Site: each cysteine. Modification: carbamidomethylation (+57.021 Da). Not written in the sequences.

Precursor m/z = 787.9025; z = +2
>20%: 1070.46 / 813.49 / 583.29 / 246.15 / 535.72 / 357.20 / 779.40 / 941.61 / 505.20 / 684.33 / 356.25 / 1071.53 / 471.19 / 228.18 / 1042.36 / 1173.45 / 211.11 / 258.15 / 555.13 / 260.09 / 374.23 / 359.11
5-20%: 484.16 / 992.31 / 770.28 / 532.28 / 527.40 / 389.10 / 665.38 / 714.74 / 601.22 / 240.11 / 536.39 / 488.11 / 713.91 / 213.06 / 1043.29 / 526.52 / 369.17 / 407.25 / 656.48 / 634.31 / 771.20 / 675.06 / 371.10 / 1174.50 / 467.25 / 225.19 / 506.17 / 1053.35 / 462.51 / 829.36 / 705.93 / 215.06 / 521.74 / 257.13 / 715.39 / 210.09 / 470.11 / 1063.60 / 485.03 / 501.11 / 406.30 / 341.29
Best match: ARQQVTEQEMQVK
Confidence: 99%
PTMs: none | Chemical formula: C64H111N21O23S | Precursor mass error: +1.4 ppm | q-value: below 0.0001 | From protein: Flotillin-like protein FloT (floT, O32076) | Protein positions: 280-292 | Observed mass: 1573.790 Da | Residues the ladder does not order: A1-R2, V12-K13
Assigned peaks:
210.09,b2-18
211.11,b2-17
228.18,b2
246.15,y2
356.25,b3
374.23,y3
467.25,b4-17
471.19,b8(2+)
484.16,b4
485.03,b4 13C
505.20,y4
506.17,y4 13C
535.72,b9(2+)
583.29,b5
634.31,y5
665.38,b11(2+) or y11-18(2+)
684.33,b6
813.49,b7
941.61,b8
992.31,y8
1070.46,b9
1071.53,b9 13C

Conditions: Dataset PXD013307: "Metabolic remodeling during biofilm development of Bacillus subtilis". The sample material stems from Bacillus subtilis subsp. subtilis NCIB 3610 = ATCC 6051 = DSM 10. Experimental condition: strain: NCIB 3610; material: pellicle biofilm cells; time: 28 h. Digested with trypsin. Fragmentation | HCD. Fragment m/z values are accurate only to about 0.5.